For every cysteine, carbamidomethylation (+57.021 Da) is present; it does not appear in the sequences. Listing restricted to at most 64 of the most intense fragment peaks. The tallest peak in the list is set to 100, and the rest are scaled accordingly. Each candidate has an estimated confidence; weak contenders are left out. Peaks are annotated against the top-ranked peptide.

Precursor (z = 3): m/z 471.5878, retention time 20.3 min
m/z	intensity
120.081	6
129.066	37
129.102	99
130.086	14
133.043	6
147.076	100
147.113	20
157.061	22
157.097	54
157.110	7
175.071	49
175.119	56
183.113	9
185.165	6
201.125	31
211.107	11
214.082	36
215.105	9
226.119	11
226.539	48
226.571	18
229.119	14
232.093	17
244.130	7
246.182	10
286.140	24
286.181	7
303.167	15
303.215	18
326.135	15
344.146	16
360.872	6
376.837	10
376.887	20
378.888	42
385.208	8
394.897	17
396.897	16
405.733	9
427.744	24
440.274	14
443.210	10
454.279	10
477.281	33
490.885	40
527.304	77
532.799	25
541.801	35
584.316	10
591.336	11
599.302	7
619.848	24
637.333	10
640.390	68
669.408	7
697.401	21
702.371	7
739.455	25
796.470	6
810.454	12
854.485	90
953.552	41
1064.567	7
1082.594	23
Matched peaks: 175.119 [y1 +R], 303.215 [y2 +K], 440.274 [y3 +H], 527.304 [y4 +S], 640.390 [y5 +I], 739.455 [y6 +V], 854.485 [y7 +D], 427.744 [y7^2], 953.552 [y8 +V], 477.281 [y8^2], 1082.594 [y9 +E], 541.801 [y9^2], 591.336 [y10^2 +V], 619.848 [y11^2 +G], 175.071 [b2 +SS], 232.093 [b3 +G], 157.110 [y1-H2O], 532.799 [y9-H2O^2], 157.061 [b2-H2O], 214.082 [b3-H2O], 147.076 [a2], 129.102 [int GV-CO], 157.097 [int GV], 183.113 [int IS-H2O], 201.125 [int IS], 211.107 [int VE-H2O], 215.105 [int VD], 226.119 [int SGV-H2O], 229.119 [int VE], 244.130 [int SGV], 286.140 [int GVE], 326.135 [int EVD-H2O], 344.146 [int EVD], 385.208 [int GVEV]
Peptide: SSGVEVDVISHKR [99%]
Chemical formula: C59H101N19O21
Precursor mass error: -0.3 ppm
Matched intensity: 71%
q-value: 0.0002

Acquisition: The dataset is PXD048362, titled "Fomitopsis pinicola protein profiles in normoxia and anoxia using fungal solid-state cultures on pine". Sampled organism(s): Fomitopsis pinicola. Protein cleavage by trypsin. The spectra were recorded on Orbitrap Exploris 480.